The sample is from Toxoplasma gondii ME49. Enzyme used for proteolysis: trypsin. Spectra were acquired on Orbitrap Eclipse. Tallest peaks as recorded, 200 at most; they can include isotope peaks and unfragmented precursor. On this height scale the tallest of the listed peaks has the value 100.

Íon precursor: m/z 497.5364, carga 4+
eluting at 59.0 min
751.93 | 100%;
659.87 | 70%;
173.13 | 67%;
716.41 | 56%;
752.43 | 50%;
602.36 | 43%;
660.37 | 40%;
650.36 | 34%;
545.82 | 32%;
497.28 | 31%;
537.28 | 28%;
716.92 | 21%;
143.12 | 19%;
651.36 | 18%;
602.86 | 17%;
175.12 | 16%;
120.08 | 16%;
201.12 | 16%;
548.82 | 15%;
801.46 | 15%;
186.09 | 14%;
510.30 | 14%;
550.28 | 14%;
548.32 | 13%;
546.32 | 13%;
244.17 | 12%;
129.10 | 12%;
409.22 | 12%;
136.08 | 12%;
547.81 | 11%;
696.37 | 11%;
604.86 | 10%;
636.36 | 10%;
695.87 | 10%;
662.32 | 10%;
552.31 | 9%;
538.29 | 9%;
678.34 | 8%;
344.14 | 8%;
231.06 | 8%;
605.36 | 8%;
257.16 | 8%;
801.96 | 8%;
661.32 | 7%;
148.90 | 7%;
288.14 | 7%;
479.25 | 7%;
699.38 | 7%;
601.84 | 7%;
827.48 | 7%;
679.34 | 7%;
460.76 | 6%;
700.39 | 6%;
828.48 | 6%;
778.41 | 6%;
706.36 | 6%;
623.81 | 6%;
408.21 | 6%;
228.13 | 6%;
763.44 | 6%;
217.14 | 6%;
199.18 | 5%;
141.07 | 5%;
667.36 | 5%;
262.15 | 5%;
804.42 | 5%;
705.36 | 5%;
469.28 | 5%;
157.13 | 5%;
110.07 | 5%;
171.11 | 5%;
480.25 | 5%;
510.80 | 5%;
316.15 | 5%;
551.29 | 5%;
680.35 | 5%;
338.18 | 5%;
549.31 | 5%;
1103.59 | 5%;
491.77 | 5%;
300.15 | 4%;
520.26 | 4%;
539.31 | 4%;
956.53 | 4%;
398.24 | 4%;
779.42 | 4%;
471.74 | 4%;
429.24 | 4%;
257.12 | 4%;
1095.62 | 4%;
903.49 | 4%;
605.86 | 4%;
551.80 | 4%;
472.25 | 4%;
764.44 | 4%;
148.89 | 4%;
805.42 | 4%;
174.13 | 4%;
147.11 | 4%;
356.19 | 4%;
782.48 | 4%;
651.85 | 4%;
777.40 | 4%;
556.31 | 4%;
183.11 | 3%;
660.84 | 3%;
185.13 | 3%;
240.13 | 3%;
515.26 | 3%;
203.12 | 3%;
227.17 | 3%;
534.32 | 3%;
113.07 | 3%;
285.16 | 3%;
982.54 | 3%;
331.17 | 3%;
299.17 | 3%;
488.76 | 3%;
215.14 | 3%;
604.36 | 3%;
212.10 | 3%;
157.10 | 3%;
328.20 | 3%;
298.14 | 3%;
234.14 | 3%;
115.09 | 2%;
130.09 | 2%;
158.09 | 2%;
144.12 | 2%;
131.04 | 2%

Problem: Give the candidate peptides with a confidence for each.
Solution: SLGGAVAIDLAVQRPHQVR - 99%

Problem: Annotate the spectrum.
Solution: {"110.07": "Imm-H", "143.12": "internal LG-CO", "144.12": "internal LG-CO 13C", "157.13": "internal AI-CO", "158.09": "y1-NH3", "171.11": "internal LG", "173.13": "a2", "174.13": "a2 13C", "175.12": "y1", "183.11": "b2-H2O", "185.13": "internal AI", "186.09": "internal GGA", "201.12": "b2", "228.13": "internal VQ", "240.13": "b3-H2O", "257.16": "y2-NH3", "285.16": "internal GGAV", "299.17": "internal AVQ", "300.15": "internal AID", "460.76": "y7++", "510.30": "y8++", "510.80": "y8++ 13C", "539.31": "y4", "545.82": "y9++", "546.32": "y9++ 13C", "556.31": "b7", "602.36": "y10++", "602.86": "y10++ 13C", "636.36": "y5", "659.87": "y11++", "660.37": "y11++ 13C", "716.41": "y12++", "716.92": "y12++ 13C", "751.93": "y13++", "752.43": "y13++ 13C", "801.46": "y14++", "801.96": "y14++ 13C", "903.49": "y7-NH3"}